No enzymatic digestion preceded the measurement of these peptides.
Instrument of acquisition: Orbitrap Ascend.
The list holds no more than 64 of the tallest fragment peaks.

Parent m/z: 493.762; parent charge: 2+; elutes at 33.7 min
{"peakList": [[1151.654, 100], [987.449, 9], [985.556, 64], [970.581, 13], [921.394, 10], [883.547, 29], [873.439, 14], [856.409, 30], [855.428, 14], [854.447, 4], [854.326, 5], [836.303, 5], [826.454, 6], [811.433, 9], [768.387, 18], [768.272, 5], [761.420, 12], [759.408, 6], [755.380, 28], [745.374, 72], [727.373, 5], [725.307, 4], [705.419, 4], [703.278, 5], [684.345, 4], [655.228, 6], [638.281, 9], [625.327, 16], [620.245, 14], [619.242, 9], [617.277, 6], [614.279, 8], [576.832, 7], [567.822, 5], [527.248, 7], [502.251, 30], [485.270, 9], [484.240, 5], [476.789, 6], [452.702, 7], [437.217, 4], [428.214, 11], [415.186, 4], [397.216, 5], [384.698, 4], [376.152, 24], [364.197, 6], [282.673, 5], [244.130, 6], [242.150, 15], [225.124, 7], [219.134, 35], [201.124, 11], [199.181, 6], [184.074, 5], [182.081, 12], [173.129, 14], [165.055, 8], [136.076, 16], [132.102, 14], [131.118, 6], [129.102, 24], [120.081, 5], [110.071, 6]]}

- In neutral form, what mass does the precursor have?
  Neutral mass = 2 × (m/z − 1.00728) = 985.509 Da.

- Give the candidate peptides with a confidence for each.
  IQKDPGESL (99%)

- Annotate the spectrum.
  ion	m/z
y1	132.102
y2	219.134
y5	502.251
y6	617.277
y7	745.374
y8	873.439
y8++	437.217
b2	242.150
b4	485.270
b7	768.387
b7++	384.698
b8	855.428
b8++	428.214
y2-H2O	201.124
y5-H2O	484.240
y8-NH3	856.409
b2-NH3	225.124

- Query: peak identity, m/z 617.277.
  What appears at m/z 617.277 is y6, namely the last 6 residues (DPGESL), charge 1+.